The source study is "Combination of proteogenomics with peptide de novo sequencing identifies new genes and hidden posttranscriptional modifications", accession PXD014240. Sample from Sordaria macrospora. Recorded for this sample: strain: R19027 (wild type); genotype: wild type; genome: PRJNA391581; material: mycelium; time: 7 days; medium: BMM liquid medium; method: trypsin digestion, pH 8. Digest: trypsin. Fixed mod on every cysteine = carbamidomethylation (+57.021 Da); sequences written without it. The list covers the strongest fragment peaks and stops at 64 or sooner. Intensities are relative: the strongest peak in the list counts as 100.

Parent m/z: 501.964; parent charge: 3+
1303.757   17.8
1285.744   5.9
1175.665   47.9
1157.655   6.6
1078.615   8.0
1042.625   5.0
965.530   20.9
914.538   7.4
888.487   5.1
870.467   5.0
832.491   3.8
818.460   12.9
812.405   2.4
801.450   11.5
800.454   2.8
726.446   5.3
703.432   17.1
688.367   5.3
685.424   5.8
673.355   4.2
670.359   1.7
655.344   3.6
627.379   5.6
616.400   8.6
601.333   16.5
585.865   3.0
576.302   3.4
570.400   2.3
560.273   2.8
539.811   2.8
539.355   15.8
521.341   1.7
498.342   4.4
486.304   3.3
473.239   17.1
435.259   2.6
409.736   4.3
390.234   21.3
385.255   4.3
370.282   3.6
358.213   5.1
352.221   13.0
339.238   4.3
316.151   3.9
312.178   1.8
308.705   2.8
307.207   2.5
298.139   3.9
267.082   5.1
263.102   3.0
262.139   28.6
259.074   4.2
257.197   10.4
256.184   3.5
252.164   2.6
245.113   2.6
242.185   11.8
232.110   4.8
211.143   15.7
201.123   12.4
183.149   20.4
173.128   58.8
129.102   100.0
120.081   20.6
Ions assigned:
mz,ion
262.139,y_2 +KD
390.234,y_3 +K
252.164,y_4 2+ +I
616.400,y_5 +L
308.705,y_5 2+
703.432,y_6 +S
352.221,y_6 2+
818.460,y_7 +D
409.736,y_7 2+
965.530,y_8 +F
1078.615,y_9 +L
539.811,y_9 2+
1175.665,y_10 +P
1303.757,y_11 +K
435.259,y_11 3+
201.123,b_2 +SL
539.355,b_5 +KPL
801.450,b_7 +FD
888.487,b_8 +S
245.113,y_2-NH3
685.424,y_6-H2O
800.454,y_7-H2O
1157.655,y_10-H2O
1285.744,y_11-H2O
521.341,b_5-H2O
870.467,b_8-H2O
173.128,a_2
183.149,internal PL-CO
211.143,internal PL
242.185,internal LK
257.197,internal KK
263.102,internal FD
298.139,internal DSL-H2O
316.151,internal DSL
339.238,internal LKP
358.213,internal PLF
370.282,internal IKK
473.239,internal PLFD
486.304,internal KPLF
560.273,internal PLFDS
673.355,internal PLFDSL
120.081,immonium F
Possible identities:
- SLKPLFDSLIKKD (99%)
Mods: none; Share of listed intensity explained: 71%; Cleavages seen: 10 of 12; Protein match: beta-glucosidase (SMACR_02293, A0A8S8ZHS7); Observed mass: 1502.870 Da; Residues the ladder does not order: S1-L2, K12-D13